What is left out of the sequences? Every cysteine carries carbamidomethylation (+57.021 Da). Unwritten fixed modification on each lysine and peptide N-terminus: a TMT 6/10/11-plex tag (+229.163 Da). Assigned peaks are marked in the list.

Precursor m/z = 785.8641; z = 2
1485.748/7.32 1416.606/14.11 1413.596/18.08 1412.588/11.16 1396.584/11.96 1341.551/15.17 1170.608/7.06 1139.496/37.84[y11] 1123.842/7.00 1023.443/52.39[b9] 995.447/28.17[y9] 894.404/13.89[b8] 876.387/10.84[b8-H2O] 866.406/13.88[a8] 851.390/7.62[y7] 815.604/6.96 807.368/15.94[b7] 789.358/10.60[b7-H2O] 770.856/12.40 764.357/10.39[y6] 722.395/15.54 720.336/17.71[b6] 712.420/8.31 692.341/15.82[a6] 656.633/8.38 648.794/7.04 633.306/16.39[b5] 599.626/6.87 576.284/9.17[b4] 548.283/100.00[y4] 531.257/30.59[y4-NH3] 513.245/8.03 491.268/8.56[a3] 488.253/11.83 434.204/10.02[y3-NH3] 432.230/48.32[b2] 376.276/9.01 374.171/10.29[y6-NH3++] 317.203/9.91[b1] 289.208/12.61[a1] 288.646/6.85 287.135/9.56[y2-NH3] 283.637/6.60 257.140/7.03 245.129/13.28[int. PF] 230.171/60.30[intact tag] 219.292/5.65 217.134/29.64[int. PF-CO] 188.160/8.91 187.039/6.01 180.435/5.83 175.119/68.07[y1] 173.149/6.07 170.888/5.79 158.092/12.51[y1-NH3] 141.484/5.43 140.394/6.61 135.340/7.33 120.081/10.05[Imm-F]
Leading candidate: SDSGGSSSEPFER
How sure: 99%
Modifications: only the fixed ones
Molecular formula: C61[13C]4H100N17[15N]O27
Matched intensity: 72%
Backbone bonds with an ion: 9 of 12
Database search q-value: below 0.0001
Source protein: Protein PRRC2A (Prrc2a, Q7TSC1)
Position in protein: 759-771
Protein's organism: Mus musculus
Precursor neutral mass: 1569.714 Da
Order not fixed by the main ion series: S3-G4, P10-E12

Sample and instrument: Organism(s): Mus musculus. Proteins were digested with trypsin. Acquisition instrument: Orbitrap Fusion Lumos.